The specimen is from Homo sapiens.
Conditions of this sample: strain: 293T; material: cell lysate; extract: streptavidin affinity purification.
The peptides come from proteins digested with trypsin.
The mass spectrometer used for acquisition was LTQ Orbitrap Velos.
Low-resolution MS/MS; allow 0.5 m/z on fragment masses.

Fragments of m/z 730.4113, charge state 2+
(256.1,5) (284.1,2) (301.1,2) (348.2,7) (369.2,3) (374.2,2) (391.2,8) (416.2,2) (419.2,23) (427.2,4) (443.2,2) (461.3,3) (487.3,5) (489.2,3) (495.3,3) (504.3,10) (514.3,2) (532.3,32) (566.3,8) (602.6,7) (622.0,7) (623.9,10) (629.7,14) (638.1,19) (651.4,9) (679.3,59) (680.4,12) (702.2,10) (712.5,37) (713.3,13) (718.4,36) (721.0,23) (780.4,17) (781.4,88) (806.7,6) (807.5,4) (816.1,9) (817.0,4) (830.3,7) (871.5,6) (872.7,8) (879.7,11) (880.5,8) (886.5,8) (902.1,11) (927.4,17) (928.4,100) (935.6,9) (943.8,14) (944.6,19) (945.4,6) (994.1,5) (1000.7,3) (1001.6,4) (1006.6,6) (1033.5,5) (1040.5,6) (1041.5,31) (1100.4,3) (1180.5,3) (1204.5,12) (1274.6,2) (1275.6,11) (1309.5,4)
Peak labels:
y3 +FEK[Label:2H(4)]: 427.2
y7: 781.4
y8 +F: 928.4
y9 +L: 1041.5
y10 +Y: 1204.5
y11 +A: 1275.6
b3 +AIA: 256.1
b4 +Y: 419.2
b5 +L: 532.3
b6 +F: 679.3
b10: 1033.5
b11 +F: 1180.5
b5-H2O: 514.3
a5: 504.3
a6: 651.4
b6 M+1: 680.4
Sequence: AIAYLFPSGLFEK[Label:2H(4)] [99%]
Formula: C72H102[2H]4N14O18
Mass error: +1.4 ppm
Explained intensity: 49%
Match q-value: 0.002
From protein: Small ribosomal subunit protein uS9m (MRPS9, P82933)
Protein positions: 107-119
Protein's organism: Homo sapiens
Measured neutral mass: 1458.808 Da